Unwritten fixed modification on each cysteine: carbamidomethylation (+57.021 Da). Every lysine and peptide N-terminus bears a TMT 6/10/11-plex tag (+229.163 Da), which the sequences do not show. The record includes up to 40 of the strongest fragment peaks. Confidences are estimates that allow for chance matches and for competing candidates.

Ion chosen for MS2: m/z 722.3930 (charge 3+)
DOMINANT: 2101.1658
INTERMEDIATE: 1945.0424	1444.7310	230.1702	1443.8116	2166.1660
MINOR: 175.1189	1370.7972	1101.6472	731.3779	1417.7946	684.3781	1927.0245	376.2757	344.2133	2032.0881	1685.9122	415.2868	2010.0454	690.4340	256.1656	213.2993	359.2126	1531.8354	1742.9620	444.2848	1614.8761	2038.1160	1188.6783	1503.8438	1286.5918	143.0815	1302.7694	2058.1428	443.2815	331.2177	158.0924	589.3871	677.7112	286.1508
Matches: {"ETGVDLTKDNM[Oxidation]ALQR": "fairly high, 90%"}
Protein's organism: Homo sapiens | Residues whose order the peaks leave open: T2-D5, L6-K8, M11-Q14
Fragment ions: 158.0924: y1-NH3; 175.1189: y1; 230.1702: cleaved tag; 286.1508: y2-NH3; 331.2177: a1; 359.2126: b1; 684.3781: y6-CH4SO; 731.3779: b5; 1302.7694: b8; 1370.7972: y10-CH4SO; 1417.7946: b9; 1503.8438: a10; 1531.8354: b10; 1614.8761: b11-CH4SO; 1685.9122: b12-CH4SO; 1742.9620: y14-CH4SO

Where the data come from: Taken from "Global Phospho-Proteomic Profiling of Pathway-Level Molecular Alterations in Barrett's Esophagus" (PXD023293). Species: Homo sapiens. Recorded for this sample: material: esophageal biopsy; multiplexed: Barrett's esophagus, paired adjacent normal and non-Barrett's control biopsies. The digesting enzyme was trypsin. Mass spectrometer: Q Exactive HF-X. The peak lists were processed by MaxQuant, which moves fragments of known charge to their 1+ m/z.